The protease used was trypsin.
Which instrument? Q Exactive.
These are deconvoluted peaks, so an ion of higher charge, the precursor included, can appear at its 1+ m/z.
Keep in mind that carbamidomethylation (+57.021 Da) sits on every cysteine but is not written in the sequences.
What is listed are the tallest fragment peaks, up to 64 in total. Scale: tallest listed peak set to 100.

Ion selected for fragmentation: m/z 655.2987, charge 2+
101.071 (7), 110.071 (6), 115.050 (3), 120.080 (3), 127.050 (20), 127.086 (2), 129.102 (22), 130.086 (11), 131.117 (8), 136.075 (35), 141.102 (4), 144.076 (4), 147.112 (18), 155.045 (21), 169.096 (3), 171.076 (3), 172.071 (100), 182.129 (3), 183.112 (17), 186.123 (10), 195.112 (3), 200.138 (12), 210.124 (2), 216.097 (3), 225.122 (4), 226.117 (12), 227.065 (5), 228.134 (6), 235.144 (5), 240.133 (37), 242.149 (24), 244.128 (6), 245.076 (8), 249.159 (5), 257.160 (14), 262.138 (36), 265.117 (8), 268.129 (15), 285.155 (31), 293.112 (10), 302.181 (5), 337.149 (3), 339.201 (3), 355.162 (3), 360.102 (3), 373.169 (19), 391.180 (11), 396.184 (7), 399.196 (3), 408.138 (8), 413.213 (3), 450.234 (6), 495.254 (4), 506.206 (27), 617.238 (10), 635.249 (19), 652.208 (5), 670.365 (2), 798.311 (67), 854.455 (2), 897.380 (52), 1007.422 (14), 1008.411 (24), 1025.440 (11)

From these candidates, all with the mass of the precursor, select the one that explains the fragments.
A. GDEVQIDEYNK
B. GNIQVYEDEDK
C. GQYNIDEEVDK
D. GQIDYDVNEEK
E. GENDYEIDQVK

Which one? B, GNIQVYEDEDK. Count of matched b and y ions: 1 for A, 11 for B, 2 for C, 1 for D and 1 for E.

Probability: 0.99
Peaks accounted for: 101.071 imm. Q | 129.102 y1-H2O | 130.086 y1-NH3 | 136.075 imm. Y | 144.076 a2 | 147.112 y1 | 155.045 b2-NH3 | 172.071 b2 | 200.138 int. NI-CO | 227.065 int. ED-H2O | 228.134 int. NI | 242.149 int. IQ | 244.128 y2-H2O | 245.076 int. ED | 257.160 a3 | 262.138 y2 | 265.117 int. YE-CO | 268.129 b3-NH3 | 285.155 b3 | 293.112 int. YE | 360.102 int. DED | 373.169 y3-H2O | 391.180 y3 | 396.184 b4-NH3 | 408.138 int. YED | 413.213 b4 | 495.254 b5-NH3 | 506.206 y4 | 617.238 y5-H2O | 635.249 y5 | 798.311 y6 | 897.380 y7 | 1007.422 y8-H2O | 1008.411 y8-NH3 | 1025.440 y8